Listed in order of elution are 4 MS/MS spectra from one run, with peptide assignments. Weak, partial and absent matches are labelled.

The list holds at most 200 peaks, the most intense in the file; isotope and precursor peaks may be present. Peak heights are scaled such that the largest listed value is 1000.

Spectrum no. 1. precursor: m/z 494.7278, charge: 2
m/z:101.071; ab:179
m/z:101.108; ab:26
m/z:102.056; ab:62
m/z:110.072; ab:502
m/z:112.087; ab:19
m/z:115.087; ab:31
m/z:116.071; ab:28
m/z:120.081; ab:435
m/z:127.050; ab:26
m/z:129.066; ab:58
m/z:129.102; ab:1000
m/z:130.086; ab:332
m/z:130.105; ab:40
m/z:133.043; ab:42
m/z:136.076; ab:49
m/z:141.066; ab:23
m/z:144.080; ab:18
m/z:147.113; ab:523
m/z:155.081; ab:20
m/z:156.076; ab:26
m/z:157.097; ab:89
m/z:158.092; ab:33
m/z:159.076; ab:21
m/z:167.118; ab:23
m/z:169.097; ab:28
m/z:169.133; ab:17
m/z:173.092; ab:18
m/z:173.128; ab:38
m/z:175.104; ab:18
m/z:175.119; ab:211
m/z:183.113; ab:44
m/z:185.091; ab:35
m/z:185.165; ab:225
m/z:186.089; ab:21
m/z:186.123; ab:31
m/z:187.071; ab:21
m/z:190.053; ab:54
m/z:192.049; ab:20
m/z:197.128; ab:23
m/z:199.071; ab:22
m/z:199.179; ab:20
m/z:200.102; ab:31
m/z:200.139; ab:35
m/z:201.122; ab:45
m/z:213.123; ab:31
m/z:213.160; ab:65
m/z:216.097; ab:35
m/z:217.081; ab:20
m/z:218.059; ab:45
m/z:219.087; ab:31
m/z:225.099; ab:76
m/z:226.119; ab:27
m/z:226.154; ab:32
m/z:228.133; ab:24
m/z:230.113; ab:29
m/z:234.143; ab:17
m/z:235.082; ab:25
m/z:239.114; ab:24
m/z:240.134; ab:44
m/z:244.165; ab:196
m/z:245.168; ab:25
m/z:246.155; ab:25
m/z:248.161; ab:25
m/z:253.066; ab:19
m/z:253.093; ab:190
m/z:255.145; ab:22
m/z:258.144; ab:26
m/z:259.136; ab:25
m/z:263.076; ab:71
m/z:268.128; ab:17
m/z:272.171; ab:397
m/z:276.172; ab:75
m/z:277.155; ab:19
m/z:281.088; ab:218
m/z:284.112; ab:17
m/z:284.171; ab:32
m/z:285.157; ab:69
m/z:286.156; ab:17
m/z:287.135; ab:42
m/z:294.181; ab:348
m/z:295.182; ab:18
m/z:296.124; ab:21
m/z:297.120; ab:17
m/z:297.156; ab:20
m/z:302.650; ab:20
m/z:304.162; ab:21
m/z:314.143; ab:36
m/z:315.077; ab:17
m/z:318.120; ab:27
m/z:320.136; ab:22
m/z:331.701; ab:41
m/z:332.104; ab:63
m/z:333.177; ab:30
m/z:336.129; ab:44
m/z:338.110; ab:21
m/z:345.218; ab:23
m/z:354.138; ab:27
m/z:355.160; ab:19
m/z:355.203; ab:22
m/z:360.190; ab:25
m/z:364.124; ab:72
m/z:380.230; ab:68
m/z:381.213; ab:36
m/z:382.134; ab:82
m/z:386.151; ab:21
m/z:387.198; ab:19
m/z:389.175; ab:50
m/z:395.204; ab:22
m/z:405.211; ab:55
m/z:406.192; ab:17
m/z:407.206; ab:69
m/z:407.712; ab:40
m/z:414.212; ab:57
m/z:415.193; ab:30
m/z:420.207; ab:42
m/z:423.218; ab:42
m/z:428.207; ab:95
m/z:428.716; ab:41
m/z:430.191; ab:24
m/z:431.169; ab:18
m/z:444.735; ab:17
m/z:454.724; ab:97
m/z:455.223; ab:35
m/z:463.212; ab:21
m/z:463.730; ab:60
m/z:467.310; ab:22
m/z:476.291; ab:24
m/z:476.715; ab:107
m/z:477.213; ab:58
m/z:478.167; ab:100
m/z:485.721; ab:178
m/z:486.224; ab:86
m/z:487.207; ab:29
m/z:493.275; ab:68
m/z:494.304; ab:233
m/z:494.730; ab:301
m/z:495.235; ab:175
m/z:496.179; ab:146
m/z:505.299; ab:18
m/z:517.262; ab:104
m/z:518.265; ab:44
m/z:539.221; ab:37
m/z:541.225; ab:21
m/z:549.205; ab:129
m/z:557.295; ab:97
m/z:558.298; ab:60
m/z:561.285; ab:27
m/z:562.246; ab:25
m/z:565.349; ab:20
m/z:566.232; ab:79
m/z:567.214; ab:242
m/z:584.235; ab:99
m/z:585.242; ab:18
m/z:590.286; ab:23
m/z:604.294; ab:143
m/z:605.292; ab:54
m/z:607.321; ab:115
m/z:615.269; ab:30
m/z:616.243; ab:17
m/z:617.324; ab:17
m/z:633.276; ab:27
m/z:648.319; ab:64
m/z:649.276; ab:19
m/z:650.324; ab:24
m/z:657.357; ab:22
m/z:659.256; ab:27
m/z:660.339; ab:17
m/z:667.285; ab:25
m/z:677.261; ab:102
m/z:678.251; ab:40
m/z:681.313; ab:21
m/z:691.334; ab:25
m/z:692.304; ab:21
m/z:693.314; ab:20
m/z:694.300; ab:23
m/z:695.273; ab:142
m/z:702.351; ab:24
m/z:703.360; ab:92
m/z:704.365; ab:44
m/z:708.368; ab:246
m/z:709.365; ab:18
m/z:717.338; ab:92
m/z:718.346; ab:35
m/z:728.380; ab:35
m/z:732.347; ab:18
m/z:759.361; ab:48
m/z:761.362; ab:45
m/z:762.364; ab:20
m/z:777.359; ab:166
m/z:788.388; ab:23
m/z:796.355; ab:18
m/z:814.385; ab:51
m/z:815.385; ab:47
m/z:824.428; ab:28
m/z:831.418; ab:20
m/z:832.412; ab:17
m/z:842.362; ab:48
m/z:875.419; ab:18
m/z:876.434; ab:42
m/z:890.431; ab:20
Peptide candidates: {"(+27.99)-DHTNAQFK": "90%"}
Ions assigned: 147.113: y1+, 294.181: y2+, 607.321: y5+, 304.162: y5++, 708.368: y6+, 423.218: y7++, 281.088: b2+, 382.134: b3+, 567.214: b5+, 284.112: b5++, 695.273: b6+, 129.102: y1-H2O+, 130.086: y1-NH3+, 276.172: y2-H2O+, 277.155: y2-NH3+, 405.211: y3-NH3+, 590.286: y5-NH3+, 691.334: y6-NH3+, 414.212: y7-H2O++, 263.076: b2-H2O+, 364.124: b3-H2O+, 478.167: b4-H2O+, 549.205: b5-H2O+, 677.261: b6-H2O+, 678.251: b6-NH3+, 253.093: a2+, 354.138: a3+, 539.221: a5+, 485.721: prec-H2O++, 494.730: prec++, 158.092: NA-CO internal, 186.089: NA internal, 200.102: AQ internal, 216.097: TN internal, 239.114: HT internal, 287.135: TNA internal, 415.193: TNAQ internal, 101.071: immonium Q, 101.108: immonium K, 110.072: immonium H, 120.081: immonium F, 130.105: y1-H2O+ isotope, 295.182: y2+ isotope, 486.224: prec-H2O++ isotope, 495.235: prec++ isotope, 709.365: y6+ isotope

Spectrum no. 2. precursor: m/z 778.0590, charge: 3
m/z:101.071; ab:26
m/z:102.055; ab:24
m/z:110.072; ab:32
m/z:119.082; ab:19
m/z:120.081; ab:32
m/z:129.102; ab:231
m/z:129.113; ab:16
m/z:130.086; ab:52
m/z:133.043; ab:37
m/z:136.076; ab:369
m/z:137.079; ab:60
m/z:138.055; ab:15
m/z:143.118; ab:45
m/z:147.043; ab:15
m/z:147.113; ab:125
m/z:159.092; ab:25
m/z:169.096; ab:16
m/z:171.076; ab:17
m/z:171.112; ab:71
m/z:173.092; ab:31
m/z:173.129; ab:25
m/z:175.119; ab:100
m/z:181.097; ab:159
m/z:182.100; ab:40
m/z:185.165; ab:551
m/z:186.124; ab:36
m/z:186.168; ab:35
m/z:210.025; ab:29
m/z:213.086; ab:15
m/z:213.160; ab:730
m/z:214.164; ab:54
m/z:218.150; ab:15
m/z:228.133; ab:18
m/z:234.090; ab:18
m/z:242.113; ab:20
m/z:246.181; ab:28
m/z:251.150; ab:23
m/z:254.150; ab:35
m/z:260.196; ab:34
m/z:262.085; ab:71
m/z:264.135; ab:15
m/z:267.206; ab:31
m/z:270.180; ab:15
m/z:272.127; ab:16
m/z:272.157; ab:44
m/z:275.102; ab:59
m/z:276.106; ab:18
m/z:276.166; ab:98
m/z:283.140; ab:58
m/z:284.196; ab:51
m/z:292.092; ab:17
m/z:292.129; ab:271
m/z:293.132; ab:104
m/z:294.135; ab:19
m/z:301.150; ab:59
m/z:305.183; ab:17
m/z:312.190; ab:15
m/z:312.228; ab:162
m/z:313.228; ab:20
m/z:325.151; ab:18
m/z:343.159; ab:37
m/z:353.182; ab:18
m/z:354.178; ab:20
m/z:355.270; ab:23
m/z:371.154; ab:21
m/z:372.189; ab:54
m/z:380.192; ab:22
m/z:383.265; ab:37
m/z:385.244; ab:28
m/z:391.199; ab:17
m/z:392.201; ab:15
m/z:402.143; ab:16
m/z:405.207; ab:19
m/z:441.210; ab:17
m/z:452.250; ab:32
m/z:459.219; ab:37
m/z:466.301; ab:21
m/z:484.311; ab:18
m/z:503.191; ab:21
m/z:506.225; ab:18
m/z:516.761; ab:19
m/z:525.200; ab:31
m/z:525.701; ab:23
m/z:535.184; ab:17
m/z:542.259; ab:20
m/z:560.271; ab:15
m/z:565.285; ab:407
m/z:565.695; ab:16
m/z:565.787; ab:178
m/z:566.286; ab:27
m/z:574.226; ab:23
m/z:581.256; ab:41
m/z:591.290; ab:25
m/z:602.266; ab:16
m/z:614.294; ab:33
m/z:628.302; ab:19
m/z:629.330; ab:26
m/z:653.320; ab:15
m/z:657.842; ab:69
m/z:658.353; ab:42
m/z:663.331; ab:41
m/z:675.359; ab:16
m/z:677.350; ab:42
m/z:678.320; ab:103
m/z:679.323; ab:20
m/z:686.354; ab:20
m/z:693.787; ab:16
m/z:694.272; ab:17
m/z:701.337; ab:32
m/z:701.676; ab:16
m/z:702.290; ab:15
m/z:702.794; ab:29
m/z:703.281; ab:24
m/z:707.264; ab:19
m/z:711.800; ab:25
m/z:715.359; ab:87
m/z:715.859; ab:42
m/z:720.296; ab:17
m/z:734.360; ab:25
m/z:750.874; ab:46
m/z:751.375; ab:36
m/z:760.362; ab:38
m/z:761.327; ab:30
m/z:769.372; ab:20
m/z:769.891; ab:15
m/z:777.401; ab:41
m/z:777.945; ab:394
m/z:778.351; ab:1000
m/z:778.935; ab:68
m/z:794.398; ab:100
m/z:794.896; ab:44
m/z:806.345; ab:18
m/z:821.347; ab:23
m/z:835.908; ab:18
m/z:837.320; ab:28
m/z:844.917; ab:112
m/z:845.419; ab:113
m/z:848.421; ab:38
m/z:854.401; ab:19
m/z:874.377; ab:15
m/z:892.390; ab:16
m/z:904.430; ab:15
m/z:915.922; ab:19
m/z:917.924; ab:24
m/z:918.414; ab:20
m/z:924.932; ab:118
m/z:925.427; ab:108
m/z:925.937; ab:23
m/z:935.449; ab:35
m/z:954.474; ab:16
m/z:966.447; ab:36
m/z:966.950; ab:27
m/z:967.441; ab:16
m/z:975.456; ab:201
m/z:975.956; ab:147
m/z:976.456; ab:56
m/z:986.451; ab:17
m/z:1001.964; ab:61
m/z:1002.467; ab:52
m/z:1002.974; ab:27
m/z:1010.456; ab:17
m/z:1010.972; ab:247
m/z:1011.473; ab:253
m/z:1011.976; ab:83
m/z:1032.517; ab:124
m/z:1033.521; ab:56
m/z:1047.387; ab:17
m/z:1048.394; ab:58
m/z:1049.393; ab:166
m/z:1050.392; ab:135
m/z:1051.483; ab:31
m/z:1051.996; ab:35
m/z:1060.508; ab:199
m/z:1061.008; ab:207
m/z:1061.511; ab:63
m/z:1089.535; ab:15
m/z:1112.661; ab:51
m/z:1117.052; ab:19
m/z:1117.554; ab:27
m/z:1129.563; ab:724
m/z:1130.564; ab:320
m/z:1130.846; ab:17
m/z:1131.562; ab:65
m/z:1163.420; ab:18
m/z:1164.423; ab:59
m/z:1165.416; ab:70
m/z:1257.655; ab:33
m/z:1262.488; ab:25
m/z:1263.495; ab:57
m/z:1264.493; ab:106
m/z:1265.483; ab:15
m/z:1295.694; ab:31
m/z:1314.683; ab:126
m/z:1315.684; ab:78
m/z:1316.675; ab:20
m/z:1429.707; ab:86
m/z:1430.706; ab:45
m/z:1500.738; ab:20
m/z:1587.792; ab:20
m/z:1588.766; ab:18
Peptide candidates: {"VLVATC(+57.02)TSAN(+0.98)GKPPSAVSWETR": "99%"}
Ions assigned: 175.119: y1+, 276.166: y2+, 405.207: y3+, 591.290: y4+, 678.320: y5+, 848.421: y7+, 935.449: y8+, 1032.517: y9+, 516.761: y9++, 1129.563: y10+, 565.285: y10++, 1257.655: y11+, 629.330: y11++, 1314.683: y12+, 657.842: y12++, 1429.707: y13+, 715.359: y13++, 1500.738: y14+, 750.874: y14++, 1587.792: y15+, 794.398: y15++, 844.917: y16++, 924.932: y17++, 975.456: y18++, 1010.972: y19++, 1060.508: y20++, 1117.052: y21++, 213.160: b2+, 312.228: b3+, 383.265: b4+, 484.311: b5+, 760.362: y6-NH3+, 380.192: y6-H2O++, 835.908: y16-H2O++, 915.922: y17-H2O++, 966.447: y18-H2O++, 1001.964: y19-H2O++, 466.301: b5-H2O+, 734.360: b15-NH3++, 185.165: a2+, 355.270: a4+, 143.118: VA-CO internal, 171.112: VA internal, 173.092: AT internal, 186.124: GK internal, 234.090: TC(+57.02)-CO internal, 262.085: TC(+57.02) internal, 284.196: LVA internal, 301.150: N(+0.98)GK internal, 353.182: PPSA internal, 372.189: AN(+0.98)GK internal, 385.244: LVAT internal, 452.250: PPSAV internal, 102.055: immonium E, 129.113: immonium R, 133.043: immonium C(cam), 159.092: immonium W, 186.168: a2+ isotope, 214.164: b2+ isotope, 313.228: b3+ isotope, 565.787: y10++ isotope, 566.286: y10++ 2nd isotope, 679.323: y5+ isotope, 715.859: y13++ isotope, 751.375: y14++ isotope, 794.896: y15++ isotope, 845.419: y16++ isotope, 925.427: y17++ isotope, 925.937: y17++ 2nd isotope, 966.950: y18-H2O++ isotope, 975.956: y18++ isotope, 976.456: y18++ 2nd isotope, 1002.467: y19-H2O++ isotope, 1002.974: y19-H2O++ 2nd isotope, 1011.473: y19++ isotope, 1011.976: y19++ 2nd isotope, 1033.521: y9+ isotope, 1061.008: y20++ isotope, 1061.511: y20++ 2nd isotope, 1117.554: y21++ isotope, 1130.564: y10+ isotope, 1131.562: y10+ 2nd isotope, 1315.684: y12+ isotope, 1430.706: y13+ isotope

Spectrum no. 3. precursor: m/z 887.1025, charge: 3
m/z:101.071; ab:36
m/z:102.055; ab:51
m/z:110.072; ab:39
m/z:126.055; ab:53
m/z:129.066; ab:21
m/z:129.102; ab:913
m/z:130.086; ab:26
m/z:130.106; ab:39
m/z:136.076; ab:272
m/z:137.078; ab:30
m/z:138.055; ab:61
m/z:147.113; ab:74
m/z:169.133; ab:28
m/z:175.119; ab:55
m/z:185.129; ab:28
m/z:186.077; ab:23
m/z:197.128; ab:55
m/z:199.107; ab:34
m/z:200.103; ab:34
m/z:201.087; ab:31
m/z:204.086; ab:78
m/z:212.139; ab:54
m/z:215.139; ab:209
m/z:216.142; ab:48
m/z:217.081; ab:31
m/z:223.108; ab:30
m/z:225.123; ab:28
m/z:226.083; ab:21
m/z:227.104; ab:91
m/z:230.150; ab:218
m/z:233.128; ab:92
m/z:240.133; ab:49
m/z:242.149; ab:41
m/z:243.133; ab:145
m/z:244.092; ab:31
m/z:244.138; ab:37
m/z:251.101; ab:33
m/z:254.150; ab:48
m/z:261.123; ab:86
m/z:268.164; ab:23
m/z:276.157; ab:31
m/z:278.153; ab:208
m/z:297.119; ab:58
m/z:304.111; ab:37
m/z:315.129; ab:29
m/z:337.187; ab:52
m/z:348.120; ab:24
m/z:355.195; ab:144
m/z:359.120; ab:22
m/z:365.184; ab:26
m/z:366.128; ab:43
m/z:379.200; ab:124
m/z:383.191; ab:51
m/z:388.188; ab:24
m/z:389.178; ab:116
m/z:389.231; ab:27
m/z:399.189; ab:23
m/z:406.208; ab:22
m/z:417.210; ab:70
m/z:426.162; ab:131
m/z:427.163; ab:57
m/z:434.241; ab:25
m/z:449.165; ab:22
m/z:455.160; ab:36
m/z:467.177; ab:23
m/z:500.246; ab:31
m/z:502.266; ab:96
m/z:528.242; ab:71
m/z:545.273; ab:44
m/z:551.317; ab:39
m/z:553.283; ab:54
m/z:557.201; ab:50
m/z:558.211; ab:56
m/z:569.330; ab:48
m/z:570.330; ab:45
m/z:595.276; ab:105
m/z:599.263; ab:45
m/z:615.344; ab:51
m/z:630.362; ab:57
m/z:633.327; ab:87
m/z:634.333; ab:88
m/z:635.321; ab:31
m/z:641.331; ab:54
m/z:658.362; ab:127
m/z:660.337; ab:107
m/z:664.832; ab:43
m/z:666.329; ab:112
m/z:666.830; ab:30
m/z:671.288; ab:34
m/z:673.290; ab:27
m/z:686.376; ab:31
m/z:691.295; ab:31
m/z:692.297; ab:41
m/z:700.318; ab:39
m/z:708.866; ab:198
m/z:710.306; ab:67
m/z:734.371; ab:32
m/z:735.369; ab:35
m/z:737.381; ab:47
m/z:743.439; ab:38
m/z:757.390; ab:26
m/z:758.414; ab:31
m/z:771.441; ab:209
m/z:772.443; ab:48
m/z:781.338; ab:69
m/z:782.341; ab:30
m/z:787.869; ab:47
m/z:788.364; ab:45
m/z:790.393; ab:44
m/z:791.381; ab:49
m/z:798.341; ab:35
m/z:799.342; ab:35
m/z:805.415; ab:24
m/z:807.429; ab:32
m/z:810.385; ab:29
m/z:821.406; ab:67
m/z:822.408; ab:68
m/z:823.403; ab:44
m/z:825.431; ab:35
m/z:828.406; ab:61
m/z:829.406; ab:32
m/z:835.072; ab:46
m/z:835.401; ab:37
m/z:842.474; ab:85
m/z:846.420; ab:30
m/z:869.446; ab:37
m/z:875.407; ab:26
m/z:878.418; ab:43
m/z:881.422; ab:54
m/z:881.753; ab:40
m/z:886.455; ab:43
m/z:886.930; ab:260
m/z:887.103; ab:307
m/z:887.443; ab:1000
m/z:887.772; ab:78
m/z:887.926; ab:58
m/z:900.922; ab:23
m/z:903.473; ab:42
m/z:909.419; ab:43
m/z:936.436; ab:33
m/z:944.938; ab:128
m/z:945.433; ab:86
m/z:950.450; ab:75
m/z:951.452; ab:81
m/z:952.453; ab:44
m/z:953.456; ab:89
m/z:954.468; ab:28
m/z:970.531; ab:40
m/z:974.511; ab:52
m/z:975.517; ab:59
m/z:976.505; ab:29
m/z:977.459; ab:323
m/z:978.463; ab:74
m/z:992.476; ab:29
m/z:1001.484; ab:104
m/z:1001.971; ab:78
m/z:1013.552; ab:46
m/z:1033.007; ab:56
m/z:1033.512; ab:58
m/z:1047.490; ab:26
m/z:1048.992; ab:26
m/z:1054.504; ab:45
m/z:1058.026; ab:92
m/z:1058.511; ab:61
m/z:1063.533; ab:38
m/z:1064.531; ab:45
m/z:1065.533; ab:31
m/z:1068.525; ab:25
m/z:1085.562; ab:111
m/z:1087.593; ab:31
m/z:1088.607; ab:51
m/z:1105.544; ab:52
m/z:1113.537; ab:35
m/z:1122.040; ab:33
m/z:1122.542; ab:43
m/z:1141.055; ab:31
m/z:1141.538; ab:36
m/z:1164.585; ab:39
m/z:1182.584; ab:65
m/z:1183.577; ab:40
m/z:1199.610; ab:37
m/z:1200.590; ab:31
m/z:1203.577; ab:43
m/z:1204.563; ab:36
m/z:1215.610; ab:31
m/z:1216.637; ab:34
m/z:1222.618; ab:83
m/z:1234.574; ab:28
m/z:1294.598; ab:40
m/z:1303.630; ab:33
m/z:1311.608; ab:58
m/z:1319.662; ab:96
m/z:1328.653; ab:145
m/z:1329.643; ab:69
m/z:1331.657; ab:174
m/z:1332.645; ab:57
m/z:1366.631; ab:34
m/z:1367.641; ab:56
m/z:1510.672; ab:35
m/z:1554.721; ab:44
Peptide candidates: unidentified

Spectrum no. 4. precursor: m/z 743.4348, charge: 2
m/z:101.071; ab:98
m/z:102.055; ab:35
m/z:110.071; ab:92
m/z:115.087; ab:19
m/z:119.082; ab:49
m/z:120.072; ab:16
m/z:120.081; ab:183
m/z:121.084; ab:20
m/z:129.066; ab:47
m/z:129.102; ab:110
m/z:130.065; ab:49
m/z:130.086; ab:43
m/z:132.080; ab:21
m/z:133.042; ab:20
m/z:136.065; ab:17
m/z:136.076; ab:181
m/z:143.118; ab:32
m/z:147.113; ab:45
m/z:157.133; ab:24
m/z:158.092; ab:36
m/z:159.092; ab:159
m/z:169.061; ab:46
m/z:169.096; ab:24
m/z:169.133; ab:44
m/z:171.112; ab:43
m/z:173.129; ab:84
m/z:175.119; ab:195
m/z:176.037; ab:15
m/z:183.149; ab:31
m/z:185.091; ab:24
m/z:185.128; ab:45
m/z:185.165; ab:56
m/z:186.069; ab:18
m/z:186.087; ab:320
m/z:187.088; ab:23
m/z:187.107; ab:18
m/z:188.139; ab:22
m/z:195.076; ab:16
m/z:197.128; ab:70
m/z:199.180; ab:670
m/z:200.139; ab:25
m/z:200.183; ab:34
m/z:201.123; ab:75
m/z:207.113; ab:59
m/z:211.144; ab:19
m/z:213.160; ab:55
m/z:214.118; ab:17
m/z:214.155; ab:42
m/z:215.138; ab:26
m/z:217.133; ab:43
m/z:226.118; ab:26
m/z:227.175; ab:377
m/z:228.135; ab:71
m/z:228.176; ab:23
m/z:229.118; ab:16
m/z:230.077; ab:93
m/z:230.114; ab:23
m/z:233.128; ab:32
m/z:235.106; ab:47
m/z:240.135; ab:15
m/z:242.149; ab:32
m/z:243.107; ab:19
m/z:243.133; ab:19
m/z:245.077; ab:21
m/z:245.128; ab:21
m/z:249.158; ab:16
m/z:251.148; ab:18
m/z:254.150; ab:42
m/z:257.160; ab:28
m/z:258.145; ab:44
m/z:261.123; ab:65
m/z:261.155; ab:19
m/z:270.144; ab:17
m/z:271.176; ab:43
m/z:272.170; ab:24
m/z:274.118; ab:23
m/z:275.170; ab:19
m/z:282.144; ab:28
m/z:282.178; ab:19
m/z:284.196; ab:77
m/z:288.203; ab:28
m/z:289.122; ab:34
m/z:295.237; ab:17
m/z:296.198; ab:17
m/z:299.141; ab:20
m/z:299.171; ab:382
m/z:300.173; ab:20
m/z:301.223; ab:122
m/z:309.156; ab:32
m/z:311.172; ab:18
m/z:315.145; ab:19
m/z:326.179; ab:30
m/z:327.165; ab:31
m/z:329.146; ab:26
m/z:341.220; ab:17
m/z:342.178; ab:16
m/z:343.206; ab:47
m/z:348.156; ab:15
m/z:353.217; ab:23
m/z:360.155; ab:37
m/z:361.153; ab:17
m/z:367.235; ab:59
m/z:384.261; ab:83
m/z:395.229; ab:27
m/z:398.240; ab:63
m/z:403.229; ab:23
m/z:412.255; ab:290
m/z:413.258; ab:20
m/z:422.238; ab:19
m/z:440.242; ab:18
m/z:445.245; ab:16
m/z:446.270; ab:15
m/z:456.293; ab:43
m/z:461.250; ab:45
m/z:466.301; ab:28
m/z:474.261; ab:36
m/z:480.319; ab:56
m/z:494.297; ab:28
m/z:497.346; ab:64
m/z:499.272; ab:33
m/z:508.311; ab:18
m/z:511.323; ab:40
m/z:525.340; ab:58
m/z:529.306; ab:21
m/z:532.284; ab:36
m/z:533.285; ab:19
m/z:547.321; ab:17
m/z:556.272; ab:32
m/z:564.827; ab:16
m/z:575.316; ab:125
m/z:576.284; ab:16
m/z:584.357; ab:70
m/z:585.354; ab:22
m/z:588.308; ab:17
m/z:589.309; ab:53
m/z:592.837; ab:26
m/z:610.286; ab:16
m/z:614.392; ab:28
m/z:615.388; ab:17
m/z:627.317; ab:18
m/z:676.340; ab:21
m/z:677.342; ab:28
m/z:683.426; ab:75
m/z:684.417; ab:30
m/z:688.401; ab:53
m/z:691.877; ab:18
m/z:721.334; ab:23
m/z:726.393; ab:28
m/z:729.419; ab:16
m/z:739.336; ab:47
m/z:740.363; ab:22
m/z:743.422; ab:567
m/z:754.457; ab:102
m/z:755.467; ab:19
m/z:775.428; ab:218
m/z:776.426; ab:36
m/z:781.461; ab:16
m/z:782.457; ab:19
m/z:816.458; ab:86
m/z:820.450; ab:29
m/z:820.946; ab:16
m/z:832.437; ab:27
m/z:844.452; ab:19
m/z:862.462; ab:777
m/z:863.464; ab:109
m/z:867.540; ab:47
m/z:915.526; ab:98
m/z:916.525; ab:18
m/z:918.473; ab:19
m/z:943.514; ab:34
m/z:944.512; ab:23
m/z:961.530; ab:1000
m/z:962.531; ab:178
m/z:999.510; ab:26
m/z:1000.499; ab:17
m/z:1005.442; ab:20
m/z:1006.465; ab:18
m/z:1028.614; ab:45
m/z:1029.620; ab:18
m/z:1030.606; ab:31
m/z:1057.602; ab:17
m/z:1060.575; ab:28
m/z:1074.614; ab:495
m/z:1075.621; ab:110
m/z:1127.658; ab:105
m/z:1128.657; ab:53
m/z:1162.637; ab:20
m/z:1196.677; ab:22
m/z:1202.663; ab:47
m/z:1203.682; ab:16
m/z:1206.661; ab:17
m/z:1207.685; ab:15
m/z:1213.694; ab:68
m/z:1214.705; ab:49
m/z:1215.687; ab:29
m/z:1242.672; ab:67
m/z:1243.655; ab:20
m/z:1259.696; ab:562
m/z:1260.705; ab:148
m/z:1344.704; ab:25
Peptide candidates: {"LIGQIVSSITAS(+27.99)LR": "80%", "LIGQIVSSIT(+27.99)ASLR": "10%"}
The fragments leave the site open.
Ions assigned (first sequence): 175.119: y1+, 288.203: y2+, 403.229: y3+, 575.316: y5+, 688.401: y6+, 775.428: y7+, 862.462: y8+, 961.530: y9+, 1074.614: y10+, 1202.663: y11+, 1259.696: y12+, 227.175: b2+, 284.196: b3+, 412.255: b4+, 525.340: b5+, 158.092: y1-NH3+, 271.176: y2-NH3+, 844.452: y8-H2O+, 943.514: y9-H2O+, 592.837: y11-H2O++, 1242.672: y12-NH3+, 395.229: b4-NH3+, 508.311: b5-NH3+, 199.180: a2+, 384.261: a4+, 497.346: a5+, 143.118: IG-CO internal, 169.096: VS-H2O internal, 171.112: IG internal, 173.129: SI-CO internal, 185.165: IV-CO internal, 186.087: GQ internal, 187.107: VS internal, 197.128: IT-H2O internal, 201.123: SI internal, 213.160: IV internal, 214.155: QI-CO internal, 215.138: IT internal, 229.118: S(+27.99)L internal, 242.149: QI internal, 299.171: IGQ internal, 341.220: QIV internal, 398.240: GQIV internal, 101.071: immonium Q, 200.183: a2+ isotope, 228.176: b2+ isotope, 300.173: IGQ internal isotope, 413.258: b4+ isotope, 776.426: y7+ isotope, 863.464: y8+ isotope, 944.512: y9-H2O+ isotope, 962.531: y9+ isotope, 1075.621: y10+ isotope, 1260.705: y12+ isotope

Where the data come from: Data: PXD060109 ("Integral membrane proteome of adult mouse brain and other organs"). Biological source: Mus musculus. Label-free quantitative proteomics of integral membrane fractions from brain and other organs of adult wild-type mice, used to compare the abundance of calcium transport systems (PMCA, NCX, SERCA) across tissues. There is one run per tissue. Sample conditions: genotype: wild type; material: forebrain; extract: integral membrane fraction (carbonate-extracted); time: adult. Digestion was done with trypsin.